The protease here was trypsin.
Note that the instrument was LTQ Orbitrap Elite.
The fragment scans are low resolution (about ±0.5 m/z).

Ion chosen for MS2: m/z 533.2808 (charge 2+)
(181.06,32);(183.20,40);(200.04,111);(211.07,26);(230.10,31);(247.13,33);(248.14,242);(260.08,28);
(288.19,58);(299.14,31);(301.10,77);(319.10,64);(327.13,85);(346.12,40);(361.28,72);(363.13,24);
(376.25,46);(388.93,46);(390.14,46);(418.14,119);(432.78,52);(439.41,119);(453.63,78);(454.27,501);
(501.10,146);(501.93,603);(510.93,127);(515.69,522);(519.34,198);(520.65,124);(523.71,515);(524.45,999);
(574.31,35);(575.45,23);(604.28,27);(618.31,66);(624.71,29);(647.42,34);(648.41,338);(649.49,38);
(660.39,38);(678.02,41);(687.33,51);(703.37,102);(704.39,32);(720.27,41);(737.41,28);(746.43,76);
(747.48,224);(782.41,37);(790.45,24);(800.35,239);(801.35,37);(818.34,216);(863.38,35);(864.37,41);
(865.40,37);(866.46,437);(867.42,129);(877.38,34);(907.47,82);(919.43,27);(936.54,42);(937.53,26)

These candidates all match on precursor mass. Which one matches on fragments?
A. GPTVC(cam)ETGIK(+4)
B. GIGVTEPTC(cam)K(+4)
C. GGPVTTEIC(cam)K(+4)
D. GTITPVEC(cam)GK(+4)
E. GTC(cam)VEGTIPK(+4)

Chosen: E (GTC(cam)VEGTIPK(+4)). b and y ions matched in the spectrum: 1 for A, 1 for B, 0 for C, 3 for D and 12 for E.

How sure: 99%
What each peak is: 248.14 -> y2 | 361.28 -> y3 | 519.34 -> y5 | 648.41 -> y6 | 747.48 -> y7 | 907.47 -> y8 | 454.27 -> y8++ | 319.10 -> b3 | 418.14 -> b4 | 604.28 -> b6 | 818.34 -> b8 | 301.10 -> b3-H2O | 687.33 -> b7-H2O | 800.35 -> b8-H2O | 524.45 -> parent-H2O++ | 649.49 -> y6 isotope | 801.35 -> b8-H2O isotope